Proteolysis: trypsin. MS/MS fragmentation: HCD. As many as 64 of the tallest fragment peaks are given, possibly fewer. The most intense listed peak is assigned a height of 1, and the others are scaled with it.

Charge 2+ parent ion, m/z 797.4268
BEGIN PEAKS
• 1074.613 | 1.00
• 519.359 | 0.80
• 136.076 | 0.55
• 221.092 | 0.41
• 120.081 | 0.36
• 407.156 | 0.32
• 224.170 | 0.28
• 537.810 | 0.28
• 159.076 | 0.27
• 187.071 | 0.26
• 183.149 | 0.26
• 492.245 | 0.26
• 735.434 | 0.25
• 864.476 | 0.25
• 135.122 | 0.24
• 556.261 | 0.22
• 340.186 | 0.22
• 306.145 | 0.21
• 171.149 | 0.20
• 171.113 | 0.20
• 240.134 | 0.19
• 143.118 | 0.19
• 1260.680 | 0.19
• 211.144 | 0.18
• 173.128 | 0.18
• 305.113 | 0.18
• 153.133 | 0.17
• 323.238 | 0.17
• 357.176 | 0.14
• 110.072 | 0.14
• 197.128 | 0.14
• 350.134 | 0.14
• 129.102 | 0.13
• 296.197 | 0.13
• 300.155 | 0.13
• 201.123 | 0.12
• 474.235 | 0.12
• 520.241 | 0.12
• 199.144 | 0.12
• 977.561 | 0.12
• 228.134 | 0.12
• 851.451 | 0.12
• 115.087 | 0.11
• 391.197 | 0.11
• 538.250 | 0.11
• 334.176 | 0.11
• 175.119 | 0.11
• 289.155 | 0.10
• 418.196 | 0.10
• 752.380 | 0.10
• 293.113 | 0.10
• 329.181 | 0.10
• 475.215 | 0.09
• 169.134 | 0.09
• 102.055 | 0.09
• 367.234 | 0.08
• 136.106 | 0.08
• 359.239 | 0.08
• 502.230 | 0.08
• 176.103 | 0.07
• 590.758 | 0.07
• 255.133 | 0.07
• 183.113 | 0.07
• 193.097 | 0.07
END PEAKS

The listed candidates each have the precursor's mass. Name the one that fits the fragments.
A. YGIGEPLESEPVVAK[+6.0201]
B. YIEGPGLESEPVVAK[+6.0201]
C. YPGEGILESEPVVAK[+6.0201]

Result: A, YGIGEPLESEPVVAK[+6.0201].

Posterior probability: 99%
Matched peaks:
153.13,y1
224.17,y2
323.24,y3
519.36,y5
735.43,y7
864.48,y8
977.56,y9
1074.61,y10
537.81,y10++
1260.68,y12
221.09,b2
334.18,b3
391.20,b4
520.24,b5
135.12,y1-H2O
136.11,y1-NH3
502.23,b5-H2O
193.10,a2
492.25,a5
143.12,int(GI-CO)
159.08,int(GE-CO)
169.13,int(PV-CO)
171.11,int(GI)
171.15,int(VV-CO)
183.15,int(PL-CO)
187.07,int(GE)
197.13,int(PV)
199.14,int(VV)
211.14,int(PL)
228.13,int(GIG)
296.20,int(PVV)
300.16,int(IGE)
340.19,int(EPL)
357.18,int(GIGE)
367.23,int(PVVA)
556.26,int(PLESE)
102.06,immonium E
136.08,immonium Y